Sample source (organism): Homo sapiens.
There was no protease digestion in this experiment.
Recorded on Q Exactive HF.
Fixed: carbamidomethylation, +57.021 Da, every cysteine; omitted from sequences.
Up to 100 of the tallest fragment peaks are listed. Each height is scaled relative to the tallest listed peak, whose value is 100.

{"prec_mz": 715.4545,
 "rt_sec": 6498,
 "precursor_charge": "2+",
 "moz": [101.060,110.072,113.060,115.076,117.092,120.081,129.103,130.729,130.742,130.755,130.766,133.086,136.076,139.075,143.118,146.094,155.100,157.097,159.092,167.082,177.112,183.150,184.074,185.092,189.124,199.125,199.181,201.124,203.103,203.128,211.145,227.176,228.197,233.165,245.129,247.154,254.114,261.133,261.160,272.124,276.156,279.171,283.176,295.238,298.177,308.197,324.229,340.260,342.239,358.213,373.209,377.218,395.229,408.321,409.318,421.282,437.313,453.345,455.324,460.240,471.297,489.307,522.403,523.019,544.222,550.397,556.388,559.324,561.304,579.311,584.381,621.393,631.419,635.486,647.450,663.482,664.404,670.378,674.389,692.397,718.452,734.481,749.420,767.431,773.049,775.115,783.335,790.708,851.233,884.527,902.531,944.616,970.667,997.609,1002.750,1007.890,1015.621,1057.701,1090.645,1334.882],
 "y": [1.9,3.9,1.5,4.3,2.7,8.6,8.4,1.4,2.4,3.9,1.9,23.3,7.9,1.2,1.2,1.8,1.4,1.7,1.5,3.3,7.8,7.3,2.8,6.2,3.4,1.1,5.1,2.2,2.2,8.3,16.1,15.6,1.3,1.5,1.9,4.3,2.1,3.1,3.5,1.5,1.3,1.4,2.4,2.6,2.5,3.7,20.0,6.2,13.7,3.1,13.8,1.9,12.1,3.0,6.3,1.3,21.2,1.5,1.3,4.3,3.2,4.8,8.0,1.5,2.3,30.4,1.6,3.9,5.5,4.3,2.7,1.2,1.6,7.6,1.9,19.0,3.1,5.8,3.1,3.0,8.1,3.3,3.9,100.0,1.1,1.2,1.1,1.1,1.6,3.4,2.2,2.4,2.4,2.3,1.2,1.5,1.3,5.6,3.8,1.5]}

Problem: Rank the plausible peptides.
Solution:
1) LLLPLLPPLSPSLG (0.99)

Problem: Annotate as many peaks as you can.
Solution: 189.124 y2, 276.156 y3, 373.209 y4, 460.240 y5, 670.378 y7, 767.431 y8, 1090.645 y11, 227.176 b2, 340.260 b3, 437.313 b4, 550.397 b5, 663.482 b6, 970.667 b9, 1057.701 b10, 749.420 y8-H2O, 199.181 a2, 409.318 a4, 522.403 a5, 635.486 a6, 157.097 internal SP-CO, 167.082 internal SP-H2O, 183.150 internal LP-CO, 185.092 internal SP, 201.124 internal LS, 211.145 internal LP, 254.114 internal SPS-H2O, 272.124 internal SPS, 298.177 internal PLS, 308.197 internal LPP, 324.229 internal LLP, 395.229 internal PPLS, 421.282 internal PLLP, 579.311 internal PPLSPS, 631.419 internal PLLPPL

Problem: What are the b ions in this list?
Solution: b2, b3, b4, b5, b6, b9 and b10.

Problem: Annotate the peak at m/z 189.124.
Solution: The identity of the m/z 189.124 peak is y2: the last 2 residues (LG), charge 1+.

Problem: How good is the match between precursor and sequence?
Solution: Computed m/z 715.4551, giving -0.8 ppm error.